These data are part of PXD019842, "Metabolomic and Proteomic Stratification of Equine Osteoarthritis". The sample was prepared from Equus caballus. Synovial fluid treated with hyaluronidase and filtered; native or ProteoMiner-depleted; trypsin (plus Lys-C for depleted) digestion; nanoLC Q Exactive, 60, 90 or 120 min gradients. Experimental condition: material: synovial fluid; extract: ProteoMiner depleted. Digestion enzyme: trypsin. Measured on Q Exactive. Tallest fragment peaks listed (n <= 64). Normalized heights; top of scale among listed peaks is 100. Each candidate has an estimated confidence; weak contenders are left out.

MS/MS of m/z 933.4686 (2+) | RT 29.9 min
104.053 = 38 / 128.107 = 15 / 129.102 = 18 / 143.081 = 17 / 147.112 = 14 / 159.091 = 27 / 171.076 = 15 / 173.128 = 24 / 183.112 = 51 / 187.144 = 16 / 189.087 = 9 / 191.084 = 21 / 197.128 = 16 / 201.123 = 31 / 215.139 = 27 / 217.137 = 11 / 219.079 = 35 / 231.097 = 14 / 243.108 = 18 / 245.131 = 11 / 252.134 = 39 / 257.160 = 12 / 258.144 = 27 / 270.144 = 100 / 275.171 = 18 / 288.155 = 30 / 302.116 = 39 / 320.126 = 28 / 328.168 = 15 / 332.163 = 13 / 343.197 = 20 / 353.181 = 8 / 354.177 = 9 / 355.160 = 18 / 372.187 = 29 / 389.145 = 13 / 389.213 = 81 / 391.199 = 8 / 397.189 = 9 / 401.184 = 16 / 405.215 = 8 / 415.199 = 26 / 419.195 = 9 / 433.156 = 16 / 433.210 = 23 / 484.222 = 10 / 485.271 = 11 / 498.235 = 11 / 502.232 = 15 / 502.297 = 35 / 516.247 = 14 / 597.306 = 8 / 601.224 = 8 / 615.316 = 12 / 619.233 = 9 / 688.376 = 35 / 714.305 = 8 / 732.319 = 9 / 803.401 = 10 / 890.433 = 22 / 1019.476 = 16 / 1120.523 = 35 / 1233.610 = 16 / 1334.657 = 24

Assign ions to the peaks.
| m/z | ion |
|---|---|
| 147.112 | y1 |
| 275.171 | y2 |
| 389.213 | y3 |
| 502.297 | y4 |
| 688.376 | y5 |
| 803.401 | y6 |
| 890.433 | y7 |
| 1019.476 | y8 |
| 1120.523 | y9 |
| 1233.610 | y10 |
| 1334.657 | y11 |
| 201.123 | b2 |
| 288.155 | b3 |
| 419.195 | b4 |
| 129.102 | y1-H2O |
| 257.160 | y2-H2O |
| 258.144 | y2-NH3 |
| 372.187 | y3-NH3 |
| 485.271 | y4-NH3 |
| 183.112 | b2-H2O |
| 270.144 | b3-H2O |
| 401.184 | b4-H2O |
| 615.316 | b6-H2O |
| 173.128 | a2 |
| 391.199 | a4 |
| 171.076 | internal-TS-H2O |
| 187.144 | internal-LT-CO |
| 189.087 | internal-TS |
| 191.084 | internal-SM-CO |
| 197.128 | internal-LT-H2O |
| 215.139 | internal-LT |
| 217.137 | internal-ML-CO |
| 219.079 | internal-SM |
| 231.097 | internal-TE |
| 243.108 | internal-NQ |
| 245.131 | internal-ML |
| 302.116 | internal-TSM-H2O |
| 320.126 | internal-TSM |
| 332.163 | internal-SML |
| 389.145 | internal-SDW |
| 415.199 | internal-DWL |
| 433.156 | internal-TESD |
| 433.210 | internal-TSML |
| 502.232 | internal-SDWL |
| 104.053 | immonium M |
| 159.091 | immonium W |

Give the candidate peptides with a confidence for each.
  VTSMLTITESDWLNQK (0.99)

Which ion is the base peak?
The ion at m/z 270.144 is b3-H2O, corresponding to the first 3 residues (VTS), charge 1+ after loss of water.

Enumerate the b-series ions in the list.
b2, b3 and b4.